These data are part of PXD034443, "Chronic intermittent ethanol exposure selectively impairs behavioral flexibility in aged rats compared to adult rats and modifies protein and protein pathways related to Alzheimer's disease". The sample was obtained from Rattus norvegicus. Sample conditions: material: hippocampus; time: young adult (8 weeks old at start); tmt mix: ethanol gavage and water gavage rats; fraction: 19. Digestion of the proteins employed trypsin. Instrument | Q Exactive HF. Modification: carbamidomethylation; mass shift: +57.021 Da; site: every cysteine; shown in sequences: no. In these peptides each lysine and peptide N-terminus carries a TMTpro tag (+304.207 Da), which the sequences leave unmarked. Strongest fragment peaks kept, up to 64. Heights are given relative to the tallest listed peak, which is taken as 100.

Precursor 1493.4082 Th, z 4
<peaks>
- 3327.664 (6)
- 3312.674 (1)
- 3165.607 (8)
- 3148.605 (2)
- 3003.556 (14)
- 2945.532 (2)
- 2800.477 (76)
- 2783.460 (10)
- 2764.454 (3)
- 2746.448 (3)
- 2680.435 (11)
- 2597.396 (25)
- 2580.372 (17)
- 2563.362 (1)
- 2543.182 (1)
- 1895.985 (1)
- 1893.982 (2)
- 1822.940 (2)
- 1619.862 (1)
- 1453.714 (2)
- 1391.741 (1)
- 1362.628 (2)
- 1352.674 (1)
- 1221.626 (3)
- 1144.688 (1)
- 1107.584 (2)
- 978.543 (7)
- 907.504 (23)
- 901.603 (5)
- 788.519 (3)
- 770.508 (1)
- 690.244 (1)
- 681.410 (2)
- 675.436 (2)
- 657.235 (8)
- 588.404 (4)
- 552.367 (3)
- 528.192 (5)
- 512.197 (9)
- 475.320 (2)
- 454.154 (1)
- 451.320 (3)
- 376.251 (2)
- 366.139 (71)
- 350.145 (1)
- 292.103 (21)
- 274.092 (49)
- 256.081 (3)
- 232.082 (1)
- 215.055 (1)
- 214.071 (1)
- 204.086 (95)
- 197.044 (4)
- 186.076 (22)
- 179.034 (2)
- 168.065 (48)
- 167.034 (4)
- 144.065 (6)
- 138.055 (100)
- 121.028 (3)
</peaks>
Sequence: AVISLLN[Glycan:HexNAc6Hex7Fuc1NeuAc3]ETMNEAPEETK as its M+1 isotope
Confidence: probable, 90%
Mods: an N-glycan of composition HexNAc6Hex7Fuc1NeuAc3 on N7 | Molecular formula: C229[13C]14H400N32[15N]4O131S | Residues whose order the peaks leave open: N7-E8, P14-E15
Annotated peaks: y1 (451.32) | y2 (552.37) | y3 (681.41) | y5 (907.50) | y6 (978.54) | y7 (1107.58) | y8 (1221.63) | y9 (1352.67) | y10 (1453.71) | b1 (376.25) | b2 (475.32) | b3 (588.40) | b4 (675.44) | b5 (788.52) | b6 (901.60) | b8 (1144.69) | b12 (1619.86) | b5-H2O (770.51) | ox HexNAc fragment (138.06) | ox HexNAc fragment (144.07) | ox HexNAc-2H2O (168.07) | ox HexNAc-H2O (186.08) | ox HexNAc (204.09) | ox NeuAc-H2O (274.09) | ox NeuAc (292.10) | ox HexHexNAc (366.14) | ox HexHexNAcFuc (512.20) | ox Hex2HexNAc (528.19) | ox HexHexNAcNeuAc (657.24) | Y0 (2597.40) | Y1 (2800.48) | Y2 (3003.56) | Y3 (3165.61) | Y4 (3327.66)